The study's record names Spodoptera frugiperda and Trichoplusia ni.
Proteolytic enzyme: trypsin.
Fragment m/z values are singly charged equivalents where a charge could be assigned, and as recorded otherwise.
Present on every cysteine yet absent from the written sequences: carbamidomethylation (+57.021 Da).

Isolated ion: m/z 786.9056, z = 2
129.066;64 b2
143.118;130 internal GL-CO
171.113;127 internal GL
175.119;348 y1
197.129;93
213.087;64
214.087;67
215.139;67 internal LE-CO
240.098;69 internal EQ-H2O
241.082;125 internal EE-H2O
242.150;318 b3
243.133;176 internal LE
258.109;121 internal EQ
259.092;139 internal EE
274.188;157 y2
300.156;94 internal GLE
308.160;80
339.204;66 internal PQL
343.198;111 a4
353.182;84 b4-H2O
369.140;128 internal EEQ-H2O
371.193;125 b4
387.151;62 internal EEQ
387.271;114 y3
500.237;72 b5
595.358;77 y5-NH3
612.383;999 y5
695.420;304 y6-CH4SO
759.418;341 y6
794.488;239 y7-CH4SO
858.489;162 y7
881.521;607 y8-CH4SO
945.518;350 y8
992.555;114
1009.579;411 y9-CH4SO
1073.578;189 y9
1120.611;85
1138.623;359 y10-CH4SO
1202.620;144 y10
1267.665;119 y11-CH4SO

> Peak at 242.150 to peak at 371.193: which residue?
The gap comes to 129.043. The residue that fits is glutamate (E), residue mass 129.043.

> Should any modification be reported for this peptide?
Yes, oxidation on M9.

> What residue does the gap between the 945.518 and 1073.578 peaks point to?
Subtraction gives 128.060, which matches the residue mass of glutamine (Q) (128.059).

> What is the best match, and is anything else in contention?
AGLEEQSVM[+15.9949]PQLVR (near certain)

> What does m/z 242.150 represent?
What appears at m/z 242.150 is b3, namely the first 3 residues (AGL), charge 1+.

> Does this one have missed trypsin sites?
No missed sites.

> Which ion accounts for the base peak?
m/z 612.383 is labelled y5, which refers to the last 5 residues (PQLVR), charge 1+.